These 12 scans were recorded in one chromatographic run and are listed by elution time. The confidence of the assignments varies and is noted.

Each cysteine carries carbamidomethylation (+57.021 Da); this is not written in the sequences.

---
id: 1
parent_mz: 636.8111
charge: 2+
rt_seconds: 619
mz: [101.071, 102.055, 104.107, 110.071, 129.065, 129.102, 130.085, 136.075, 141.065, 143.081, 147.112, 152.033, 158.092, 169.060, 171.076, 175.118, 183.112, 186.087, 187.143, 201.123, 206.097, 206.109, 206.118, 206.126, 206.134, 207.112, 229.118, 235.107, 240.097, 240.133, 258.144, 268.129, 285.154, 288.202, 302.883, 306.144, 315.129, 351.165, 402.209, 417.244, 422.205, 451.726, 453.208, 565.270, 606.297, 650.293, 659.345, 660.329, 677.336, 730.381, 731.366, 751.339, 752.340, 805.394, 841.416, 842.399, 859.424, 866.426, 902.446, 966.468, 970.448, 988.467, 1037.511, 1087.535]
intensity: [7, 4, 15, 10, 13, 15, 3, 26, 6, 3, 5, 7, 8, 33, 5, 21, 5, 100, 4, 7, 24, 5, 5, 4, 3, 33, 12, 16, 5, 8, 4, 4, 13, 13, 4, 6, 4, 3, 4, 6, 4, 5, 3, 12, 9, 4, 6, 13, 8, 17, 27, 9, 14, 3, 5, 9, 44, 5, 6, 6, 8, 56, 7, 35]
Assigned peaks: y1 +R at 175.118 | y2 +L at 288.202 | y3 +E at 417.244 | y5 +NQ[+0.9840] at 660.329 | y6 +A at 731.366 | y7 +Q at 859.424 | y8 +E at 988.467 | y9 +V at 1087.535 | b2 +GQ at 186.087 | b3 +V at 285.154 | y7-18 at 841.416 | y7-17 at 842.399 | y8-18 at 970.448 | b2-17 at 169.060 | b3-17 at 268.129 | a2 at 158.092 | int. VE-28 at 201.123 | int. VE at 229.118 | int. ANQ[+0.9840] at 315.129 | immonium Q at 101.071 | immonium E at 102.055
Peptide: GQVEQANQ[+0.9840]ELR (possible, 40%); or GQVEQAN[+0.9840]QELR (possible, 40%); or GQVEQ[+0.9840]ANQELR (unlikely, 15%)
Taxon: Mus musculus

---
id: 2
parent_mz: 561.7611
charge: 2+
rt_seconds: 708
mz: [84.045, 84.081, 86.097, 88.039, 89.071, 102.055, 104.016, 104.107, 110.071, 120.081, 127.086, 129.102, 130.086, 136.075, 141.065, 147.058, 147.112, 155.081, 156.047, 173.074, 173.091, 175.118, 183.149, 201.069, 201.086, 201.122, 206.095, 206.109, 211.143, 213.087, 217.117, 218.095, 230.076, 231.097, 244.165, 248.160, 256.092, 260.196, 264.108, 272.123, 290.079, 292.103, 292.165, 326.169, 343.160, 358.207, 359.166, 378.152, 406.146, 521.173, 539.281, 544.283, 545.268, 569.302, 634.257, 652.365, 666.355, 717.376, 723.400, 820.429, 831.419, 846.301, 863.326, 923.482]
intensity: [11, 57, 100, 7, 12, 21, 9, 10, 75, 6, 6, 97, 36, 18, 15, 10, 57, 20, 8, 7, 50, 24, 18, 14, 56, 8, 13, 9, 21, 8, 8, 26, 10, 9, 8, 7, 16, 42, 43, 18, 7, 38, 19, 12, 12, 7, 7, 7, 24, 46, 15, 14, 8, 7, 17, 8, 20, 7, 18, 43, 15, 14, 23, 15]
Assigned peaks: y1 +K at 147.112 | y2 +L at 260.196 | y6 at 717.376 | y7 +N at 831.419 | b3 +GN[-17.0265]H at 292.103 | b4 +N at 406.146 | b5 +D at 521.173 | b6 +L at 634.257 | b8 +ND at 863.326 | y1-18 at 129.102 | y1-17 at 130.086 | b8-17 at 846.301 | a3 at 264.108 | a4 at 378.152 | int. NDL at 343.160 | immonium K-17 at 84.081 | immonium L/I at 86.097 | immonium D at 88.039 | immonium H at 110.071
Peptide: GN[-17.0265]HNDLNDLK (likely, 70%); or something unlisted (unlikely, 30%)

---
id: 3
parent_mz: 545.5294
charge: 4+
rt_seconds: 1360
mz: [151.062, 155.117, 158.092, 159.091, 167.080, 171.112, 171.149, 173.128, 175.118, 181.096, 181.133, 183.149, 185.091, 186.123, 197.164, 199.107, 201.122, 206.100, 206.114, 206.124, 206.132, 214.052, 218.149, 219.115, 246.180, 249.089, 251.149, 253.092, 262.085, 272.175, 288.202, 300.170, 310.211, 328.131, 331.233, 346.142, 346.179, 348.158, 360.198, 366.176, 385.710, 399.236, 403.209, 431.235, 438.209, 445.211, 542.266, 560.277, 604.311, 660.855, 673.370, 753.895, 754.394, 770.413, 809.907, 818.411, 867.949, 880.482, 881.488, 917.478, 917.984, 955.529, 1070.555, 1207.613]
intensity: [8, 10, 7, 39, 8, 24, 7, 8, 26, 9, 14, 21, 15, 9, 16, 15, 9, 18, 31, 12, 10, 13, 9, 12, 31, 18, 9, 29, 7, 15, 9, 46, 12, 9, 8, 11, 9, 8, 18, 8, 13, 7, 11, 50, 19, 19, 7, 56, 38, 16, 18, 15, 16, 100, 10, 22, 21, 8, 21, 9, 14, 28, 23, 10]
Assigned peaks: y1 +R at 175.118 | y3 +AN at 360.198 | y4 +A at 431.235 | y5 +E at 560.277 | y7 +PL at 770.413 | y7(2+) at 385.710 | y9 +GK at 955.529 | y10 +D at 1070.555 | y11 +H at 1207.613 | y11(2+) at 604.311 | y11(3+) at 403.209 | y12(2+) +L at 660.855 | y13(2+) +W at 753.895 | y14(2+) +E at 818.411 | y15(2+) +V at 867.949 | y16(2+) +V at 917.478 | b2 +PT at 199.107 | b3 +M[+15.9949] at 346.142 | b4 +V at 445.211 | y1-17 at 158.092 | y5-18 at 542.266 | y8-17 at 881.488 | y14-17(2+) at 809.907 | b2-18 at 181.096 | b3-18 at 328.131 | a2 at 171.112 | int. GK at 186.123 | int. TM[+15.9949] at 249.089 | int. LH at 251.149 | int. HD at 253.092 | int. WL-28 at 272.175 | int. WL at 300.170 | int. M[+15.9949]VV at 346.179 | int. TM[+15.9949]V at 348.158 | int. LHD at 366.176 | int. HDGK at 438.209 | immonium W at 159.091 | y13(2+) iso1 at 754.394 | y16(2+) iso1 at 917.984
Peptide: PTM[+15.9949]VVEWLHDGKPLEAANR (confident, 99%)
Precursor mass error: -0.3 ppm; Share of listed intensity explained: 72%; Taxon: Mus musculus; Cleavage: one end was not made by the enzyme

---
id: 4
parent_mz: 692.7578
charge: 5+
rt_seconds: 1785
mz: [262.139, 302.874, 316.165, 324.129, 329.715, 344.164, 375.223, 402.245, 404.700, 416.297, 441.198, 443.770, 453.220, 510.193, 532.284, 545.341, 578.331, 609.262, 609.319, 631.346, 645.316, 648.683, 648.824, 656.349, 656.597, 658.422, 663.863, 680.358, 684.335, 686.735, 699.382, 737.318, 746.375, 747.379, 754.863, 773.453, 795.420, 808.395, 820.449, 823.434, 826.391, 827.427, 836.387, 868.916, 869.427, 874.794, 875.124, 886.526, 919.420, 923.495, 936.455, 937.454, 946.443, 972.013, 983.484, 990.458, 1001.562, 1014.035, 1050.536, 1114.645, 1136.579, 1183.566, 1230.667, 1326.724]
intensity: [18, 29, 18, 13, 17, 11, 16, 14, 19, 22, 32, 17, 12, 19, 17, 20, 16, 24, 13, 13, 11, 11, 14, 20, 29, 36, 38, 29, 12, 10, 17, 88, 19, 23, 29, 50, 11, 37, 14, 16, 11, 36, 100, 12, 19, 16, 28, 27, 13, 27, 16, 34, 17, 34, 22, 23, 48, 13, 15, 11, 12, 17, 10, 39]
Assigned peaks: y3 +LRK at 416.297 | y4 +E at 545.341 | y5 +L at 658.422 | y5(2+) at 329.715 | y6 +D at 773.453 | y7 +L at 886.526 | y7(2+) at 443.770 | y8 +D at 1001.562 | y9 +I at 1114.645 | y11 +PD at 1326.724 | y11(2+) at 663.863 | y12(2+) +A at 699.382 | y14(2+) +LE at 820.449 | y19(2+) at 1136.579 | y21(3+) +PV at 823.434 | y23(3+) +PG at 874.794 | b8 at 737.318 | b9 +V at 836.387 | b11 +PG at 990.458 | a9 at 808.395 | int. GEH at 324.129 | int. PVM[+15.9949] at 344.164 | int. PDID at 441.198 | y23(3+) iso1 at 875.124
Peptide: AGVGEHADVPGPVM[+15.9949]VEEKLEAPDIDLDLELRK isolated at M+2 (probable, 85%); or something unlisted (unlikely, 15%)
Share of listed intensity explained: 50%

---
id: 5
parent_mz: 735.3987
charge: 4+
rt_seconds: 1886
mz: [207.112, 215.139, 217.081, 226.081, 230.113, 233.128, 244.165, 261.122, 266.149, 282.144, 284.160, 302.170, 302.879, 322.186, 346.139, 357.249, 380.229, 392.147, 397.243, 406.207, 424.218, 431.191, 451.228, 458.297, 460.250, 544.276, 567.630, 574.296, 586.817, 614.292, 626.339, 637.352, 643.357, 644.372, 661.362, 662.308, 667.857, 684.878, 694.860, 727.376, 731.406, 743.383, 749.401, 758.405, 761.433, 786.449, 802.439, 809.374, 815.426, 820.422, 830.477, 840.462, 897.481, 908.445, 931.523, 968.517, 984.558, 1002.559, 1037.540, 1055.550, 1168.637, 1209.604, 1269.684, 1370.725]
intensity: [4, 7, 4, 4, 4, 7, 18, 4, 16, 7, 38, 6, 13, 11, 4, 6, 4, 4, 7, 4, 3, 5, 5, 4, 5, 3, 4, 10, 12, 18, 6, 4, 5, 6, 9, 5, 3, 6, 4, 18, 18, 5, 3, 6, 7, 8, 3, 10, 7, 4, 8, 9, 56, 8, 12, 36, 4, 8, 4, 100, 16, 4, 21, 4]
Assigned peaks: y2 +PK at 244.165 | y3 +L at 357.249 | y4 +T at 458.297 | y5 +W at 644.372 | y6 +S at 731.406 | y7 +V at 830.477 | y8 +T at 931.523 | y9 +A at 1002.559 | y9-18 at 984.558 | b13-18(2+) at 637.352 | b14-18(2+) at 694.860 | a2 at 207.112
Peptide: FSPPSPPGKPVVTDITENAATVSWTLPK isolated at M+2 (probable, 85%); or FSPPSPPGKPVVTDITEN[+0.9840]AATVSWTLPK isolated at M+1 (unlikely, 5%)
Share of listed intensity explained: 14%; Taxon: Mus musculus

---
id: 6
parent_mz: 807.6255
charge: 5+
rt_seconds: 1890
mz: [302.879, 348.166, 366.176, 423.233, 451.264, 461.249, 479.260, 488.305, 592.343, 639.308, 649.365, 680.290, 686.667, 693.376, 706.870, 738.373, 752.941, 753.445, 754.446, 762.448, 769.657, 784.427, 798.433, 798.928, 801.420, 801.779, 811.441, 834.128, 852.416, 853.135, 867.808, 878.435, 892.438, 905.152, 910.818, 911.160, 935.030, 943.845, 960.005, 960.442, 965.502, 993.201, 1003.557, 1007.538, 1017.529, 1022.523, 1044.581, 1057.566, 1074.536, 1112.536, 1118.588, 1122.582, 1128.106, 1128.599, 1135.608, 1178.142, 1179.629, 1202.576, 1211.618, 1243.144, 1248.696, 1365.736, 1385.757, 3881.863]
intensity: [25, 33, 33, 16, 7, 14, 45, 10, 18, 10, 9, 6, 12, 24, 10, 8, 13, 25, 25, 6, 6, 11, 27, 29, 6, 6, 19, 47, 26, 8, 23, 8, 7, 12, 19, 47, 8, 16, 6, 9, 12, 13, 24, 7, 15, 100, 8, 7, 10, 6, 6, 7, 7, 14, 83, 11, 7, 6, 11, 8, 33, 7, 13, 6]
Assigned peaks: y4 at 488.305 | y10 at 1211.618 | y14(2+) at 811.441 | y17(2+) +IRD at 1003.557 | y21(3+) at 801.779 | y22(3+) +P at 834.128 | y23(3+) +T at 867.808 | y24(2+) +E at 1365.736 | y24(3+) at 910.818 | y25(3+) +V at 943.845 | b10 at 960.442 | y18-17(2+) at 1044.581 | b8-18 at 738.373 | y24(3+) iso1 at 911.160
Peptide: IAAENSIGM[+15.9949]GPFVETPNALVIRDPITVPERPEDLEVK isolated at M+1 (probable, 85%); or something unlisted (unlikely, 15%)
Share of listed intensity explained: 23%; Taxon: Mus musculus

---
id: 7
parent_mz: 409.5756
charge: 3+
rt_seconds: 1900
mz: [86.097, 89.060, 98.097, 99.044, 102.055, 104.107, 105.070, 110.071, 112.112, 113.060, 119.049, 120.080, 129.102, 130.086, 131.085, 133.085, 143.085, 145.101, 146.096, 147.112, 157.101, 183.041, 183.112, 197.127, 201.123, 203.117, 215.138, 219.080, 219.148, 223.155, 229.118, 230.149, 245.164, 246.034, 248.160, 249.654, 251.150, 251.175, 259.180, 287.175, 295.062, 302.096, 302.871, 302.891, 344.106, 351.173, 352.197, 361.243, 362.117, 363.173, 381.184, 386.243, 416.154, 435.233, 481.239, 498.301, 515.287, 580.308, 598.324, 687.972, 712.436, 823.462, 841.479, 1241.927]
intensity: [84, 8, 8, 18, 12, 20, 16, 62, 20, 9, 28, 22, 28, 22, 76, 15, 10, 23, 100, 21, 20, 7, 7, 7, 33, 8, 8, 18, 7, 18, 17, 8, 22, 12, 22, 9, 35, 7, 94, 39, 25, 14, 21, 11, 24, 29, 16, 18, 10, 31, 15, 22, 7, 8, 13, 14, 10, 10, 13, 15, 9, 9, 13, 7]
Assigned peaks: y1 +K at 147.112 | y2 +T at 248.160 | y3 +I at 361.243 | y4 +H at 498.301 | y4(2+) at 249.654 | y6 +TL at 712.436 | y7 +E at 841.479 | b2 +[+26.0157]-LF at 287.175 | b3 +V at 386.243 | b4 +E at 515.287 | y1-18 at 129.102 | y1-17 at 130.086 | y2-18 at 230.149 | y7-18 at 823.462 | b5-18 at 598.324 | a1 at 112.112 | a2 at 259.180 | int. TLH at 352.197 | int. ETLH at 481.239 | immonium L/I at 86.097 | immonium E at 102.055 | immonium H at 110.071 | immonium F at 120.080
Peptide: [+26.0157]-LFVETLHITK (probable, 85%); or something unlisted (unlikely, 15%)
Precursor mass error: -1.7 ppm; Share of listed intensity explained: 43%; Taxon: Mus musculus

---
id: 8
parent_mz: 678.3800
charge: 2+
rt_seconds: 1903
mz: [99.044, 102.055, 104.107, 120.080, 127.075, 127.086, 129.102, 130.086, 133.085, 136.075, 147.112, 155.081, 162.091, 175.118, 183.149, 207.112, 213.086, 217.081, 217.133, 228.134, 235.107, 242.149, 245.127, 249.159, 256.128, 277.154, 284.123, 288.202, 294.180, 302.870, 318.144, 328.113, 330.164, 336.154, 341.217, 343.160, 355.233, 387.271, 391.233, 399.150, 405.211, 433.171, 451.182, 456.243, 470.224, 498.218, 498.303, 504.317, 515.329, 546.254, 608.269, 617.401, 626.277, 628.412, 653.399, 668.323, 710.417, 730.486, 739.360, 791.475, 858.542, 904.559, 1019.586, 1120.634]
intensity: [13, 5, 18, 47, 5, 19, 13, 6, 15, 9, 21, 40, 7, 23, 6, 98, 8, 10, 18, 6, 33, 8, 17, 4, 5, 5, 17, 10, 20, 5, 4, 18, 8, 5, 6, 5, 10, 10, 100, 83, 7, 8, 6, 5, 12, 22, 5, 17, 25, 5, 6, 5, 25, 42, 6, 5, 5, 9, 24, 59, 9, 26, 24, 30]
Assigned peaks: y1 +K at 147.112 | y2 +F at 294.180 | y3 +P at 391.233 | y4 +I at 504.317 | y5 +L at 617.401 | y6 +L at 730.486 | y7 +Q at 858.542 | b2 +[+26.0157]-AG at 155.081 | b3 +E at 284.123 | b4 +D at 399.150 | b5 +V at 498.218 | b6 +Q at 626.277 | b7 +L at 739.360 | y1-18 at 129.102 | y1-17 at 130.086 | y2-17 at 277.154 | b6-18 at 608.269 | a2 at 127.086 | a3 at 256.128 | a5 at 470.224 | int. PF-28 at 217.133 | int. VQ at 228.134 | int. QL at 242.149 | int. PF at 245.127 | int. VQL at 341.217 | int. DVQ at 343.160 | int. QLL at 355.233 | int. DVQL at 456.243 | immonium E at 102.055 | immonium F at 120.080
Peptide: [+26.0157]-AGEDVQLLIPFK (probable, 90%)
Precursor mass error: -3.1 ppm; Share of listed intensity explained: 51%; Taxon: Mus musculus

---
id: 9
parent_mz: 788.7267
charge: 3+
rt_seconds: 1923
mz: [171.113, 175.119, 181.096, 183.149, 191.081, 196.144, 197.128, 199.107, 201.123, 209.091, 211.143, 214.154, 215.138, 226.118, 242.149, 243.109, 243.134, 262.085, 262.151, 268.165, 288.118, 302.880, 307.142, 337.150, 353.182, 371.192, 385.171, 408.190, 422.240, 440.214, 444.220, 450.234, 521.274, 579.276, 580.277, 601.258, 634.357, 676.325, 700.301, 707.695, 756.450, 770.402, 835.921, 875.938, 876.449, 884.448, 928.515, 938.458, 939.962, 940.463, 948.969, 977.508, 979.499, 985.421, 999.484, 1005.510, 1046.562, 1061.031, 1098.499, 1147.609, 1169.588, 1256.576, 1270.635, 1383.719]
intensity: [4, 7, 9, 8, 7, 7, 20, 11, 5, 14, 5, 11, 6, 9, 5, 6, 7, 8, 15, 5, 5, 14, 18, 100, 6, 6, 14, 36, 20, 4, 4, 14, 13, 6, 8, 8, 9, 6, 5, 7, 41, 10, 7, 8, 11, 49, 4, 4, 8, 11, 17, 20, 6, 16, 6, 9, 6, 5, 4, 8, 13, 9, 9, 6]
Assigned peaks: -
Peptide: unidentified

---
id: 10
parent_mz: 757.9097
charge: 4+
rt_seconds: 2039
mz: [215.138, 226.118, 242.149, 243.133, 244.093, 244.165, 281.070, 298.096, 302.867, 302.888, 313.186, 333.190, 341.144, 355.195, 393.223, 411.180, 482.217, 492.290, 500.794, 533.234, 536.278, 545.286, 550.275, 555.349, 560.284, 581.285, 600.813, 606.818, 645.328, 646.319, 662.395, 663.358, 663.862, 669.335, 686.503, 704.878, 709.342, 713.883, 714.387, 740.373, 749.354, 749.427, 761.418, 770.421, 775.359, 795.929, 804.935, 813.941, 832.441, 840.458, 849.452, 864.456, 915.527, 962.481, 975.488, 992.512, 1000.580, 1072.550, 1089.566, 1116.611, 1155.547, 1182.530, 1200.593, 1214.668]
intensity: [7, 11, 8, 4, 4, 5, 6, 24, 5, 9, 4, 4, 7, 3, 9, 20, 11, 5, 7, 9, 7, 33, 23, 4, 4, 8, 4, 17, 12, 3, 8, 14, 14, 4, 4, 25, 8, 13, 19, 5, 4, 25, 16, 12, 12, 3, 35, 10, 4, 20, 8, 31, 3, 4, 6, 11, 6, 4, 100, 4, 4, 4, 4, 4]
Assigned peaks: y3 +AFR at 393.223 | y4 +V at 492.290 | y6 +GL at 662.395 | y7 +S at 749.427 | y8 +D at 864.456 | y9 +Q at 992.512 | y10 +P at 1089.566 | y10(2+) at 545.286 | b2 +CH at 298.096 | b3 +L at 411.180 | b4 +A at 482.217 | b5 +V at 581.285 | b6 +Q at 709.342 | b9 +GPV at 962.481 | b10(2+) +H at 550.275 | b11(2+) +I at 606.818 | b12(2+) +L at 663.358 | b13(2+) +T at 713.883 | b14(2+) +L at 770.421 | b15(2+) +S at 813.941 | b16(2+) +A at 849.452 | y9-17 at 975.488 | y10-18(2+) at 536.278 | y11-17 at 1200.593 | b13-18(2+) at 704.878 | b14-18(2+) at 761.418 | b15-18(2+) at 804.935 | b16-18(2+) at 840.458 | int. LT at 215.138 | int. QP at 226.118 | int. LQ at 242.149 | int. QD at 244.093 | int. ALQ at 313.186 | int. PQD at 341.144 | b12(2+) iso1 at 663.862 | b13(2+) iso1 at 714.387
Peptide: CHLAVQGPVHILTLSALQPQDSGLVAFR isolated at M+1 (confident, 98%)
Share of listed intensity explained: 80%; Taxon: Mus musculus

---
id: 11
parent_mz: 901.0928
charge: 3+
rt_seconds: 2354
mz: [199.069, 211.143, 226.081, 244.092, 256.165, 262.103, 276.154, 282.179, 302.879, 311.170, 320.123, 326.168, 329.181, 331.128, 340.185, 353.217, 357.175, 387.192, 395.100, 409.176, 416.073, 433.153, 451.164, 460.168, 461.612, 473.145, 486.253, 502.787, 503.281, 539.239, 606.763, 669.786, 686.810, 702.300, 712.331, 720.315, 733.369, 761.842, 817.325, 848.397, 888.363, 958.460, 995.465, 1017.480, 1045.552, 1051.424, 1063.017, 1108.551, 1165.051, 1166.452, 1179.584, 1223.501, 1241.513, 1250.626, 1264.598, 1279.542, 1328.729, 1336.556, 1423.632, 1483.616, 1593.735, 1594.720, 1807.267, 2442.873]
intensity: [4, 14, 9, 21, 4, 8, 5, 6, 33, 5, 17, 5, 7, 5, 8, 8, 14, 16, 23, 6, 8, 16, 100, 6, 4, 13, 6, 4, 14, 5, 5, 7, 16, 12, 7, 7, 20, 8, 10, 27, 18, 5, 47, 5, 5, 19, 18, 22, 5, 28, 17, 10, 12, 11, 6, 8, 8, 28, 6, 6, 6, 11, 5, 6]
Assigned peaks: y2 +EK at 276.154 | y4 +NL at 503.281 | y6 +TE at 733.369 | y7 +D at 848.397 | y8 +F at 995.465 | y9 +I at 1108.551 | y10 +A at 1179.584 | y11 +A at 1250.626 | y19(2+) at 1063.017 | b3 +SSS at 262.103 | b12 at 1241.513 | b16 at 1593.735 | y4-17 at 486.253 | b3-18 at 244.092 | b4-18 at 357.175 | b12-18 at 1223.501 | int. IAA at 256.165 | int. PIA at 282.179 | int. DPL at 326.168 | int. PIAA at 353.217 | int. DTEN at 460.168
Peptide: SSSLSDPLEESSPIAAIFDTENLEK and a sodium ion in place of a proton (+21.982 Da), position not fixed by the fragments (possible, 40%); or something unlisted (possible, 60%)

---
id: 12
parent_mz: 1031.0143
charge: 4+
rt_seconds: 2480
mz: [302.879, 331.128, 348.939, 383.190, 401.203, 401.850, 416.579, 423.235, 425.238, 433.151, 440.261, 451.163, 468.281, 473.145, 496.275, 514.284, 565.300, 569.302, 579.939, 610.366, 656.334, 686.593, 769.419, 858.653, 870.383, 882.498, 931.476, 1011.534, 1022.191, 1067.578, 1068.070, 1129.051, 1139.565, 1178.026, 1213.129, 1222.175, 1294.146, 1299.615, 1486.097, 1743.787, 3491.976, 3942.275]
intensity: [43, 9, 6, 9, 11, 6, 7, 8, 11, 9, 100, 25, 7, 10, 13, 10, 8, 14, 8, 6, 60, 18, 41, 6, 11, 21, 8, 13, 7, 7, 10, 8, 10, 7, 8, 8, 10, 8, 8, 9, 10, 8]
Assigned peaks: y4 at 440.261 | y5 +E at 569.302 | y6 +S at 656.334 | y7 +L at 769.419 | y8 +L at 882.498 | y9 +E at 1011.534 | y19(2+) at 1067.578 | b4 at 401.203 | b5 +L at 514.284 | y4-17 at 423.235 | b4-18 at 383.190 | b5-18 at 496.275
Peptide: EIASLLSAEEDFQTYSSDLRLPNAN[+0.9840]ETLELLSEPPAR isolated at M+1 (unlikely, 30%); or EIASLLSAEEDFQTYSSDLRLPN[+0.9840]ANETLELLSEPPAR isolated at M+1 (unlikely, 30%); or EIASLLSAEEDFQTYSSDLRLPNANETLELLSEPPAR isolated at M+2 (unlikely, 25%)
Taxon: Mus musculus

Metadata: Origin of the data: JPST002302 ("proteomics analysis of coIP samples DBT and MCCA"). The sample comes from Mus musculus. Sample conditions: genotype: wild type; treatment: anti-MCCA antibody pull-down. Protein cleavage by trypsin. How were the spectra acquired? On Q Exactive, using HCD.